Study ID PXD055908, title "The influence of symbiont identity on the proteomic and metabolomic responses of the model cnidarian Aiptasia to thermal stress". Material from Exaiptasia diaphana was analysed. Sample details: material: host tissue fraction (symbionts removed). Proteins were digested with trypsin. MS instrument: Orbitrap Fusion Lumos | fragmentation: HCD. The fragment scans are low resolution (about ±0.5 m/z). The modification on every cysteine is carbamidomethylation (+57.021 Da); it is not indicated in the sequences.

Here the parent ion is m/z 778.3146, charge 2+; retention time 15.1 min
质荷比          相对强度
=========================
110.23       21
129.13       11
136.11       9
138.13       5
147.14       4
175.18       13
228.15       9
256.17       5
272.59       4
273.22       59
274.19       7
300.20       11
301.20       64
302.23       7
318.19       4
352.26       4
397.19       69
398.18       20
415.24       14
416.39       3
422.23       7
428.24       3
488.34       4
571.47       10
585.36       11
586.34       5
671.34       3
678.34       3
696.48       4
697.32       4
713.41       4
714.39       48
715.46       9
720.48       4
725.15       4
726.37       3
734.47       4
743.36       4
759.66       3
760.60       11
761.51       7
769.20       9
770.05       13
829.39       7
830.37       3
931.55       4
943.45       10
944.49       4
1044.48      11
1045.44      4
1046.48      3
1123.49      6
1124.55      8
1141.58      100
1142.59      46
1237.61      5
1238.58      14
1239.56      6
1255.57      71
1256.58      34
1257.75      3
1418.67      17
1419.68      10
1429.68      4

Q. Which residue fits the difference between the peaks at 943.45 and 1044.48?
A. Gap of 101.03 observed, consistent with residue mass 101.05 for threonine (T).

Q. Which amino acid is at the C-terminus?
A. Arginine, R.

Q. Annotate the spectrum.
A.
136.11 Imm-Y
175.18 y1
273.22 a2
301.20 b2
318.19 y2-NH3
397.19 b3-H2O
415.24 b3
416.39 b3 isotope
422.23 y3
571.47 y9++
585.36 y4
586.34 y4 isotope
696.48 y5-H2O
697.32 y5-NH3
714.39 y5
715.46 y5 isotope
769.20 p-H2O++
829.39 y6
830.37 y6 isotope
943.45 y7
944.49 y7 isotope
1044.48 y8
1045.44 y8 isotope
1123.49 y9-H2O
1124.55 y9-NH3
1141.58 y9
1142.59 y9 isotope
1237.61 y10-H2O
1238.58 y10-NH3
1239.56 y10-NH3 isotope
1255.57 y10
1256.58 y10 isotope
1418.67 y11
1419.68 y11 isotope

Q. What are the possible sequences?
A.
#1 HYNPTNDEYSCR (confidence 0.99)

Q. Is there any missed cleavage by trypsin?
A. There are none.

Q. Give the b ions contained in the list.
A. b2 and b3.

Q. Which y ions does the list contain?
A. y1, y3, y4, y5, y6, y7, y8, y9, y10 and y11.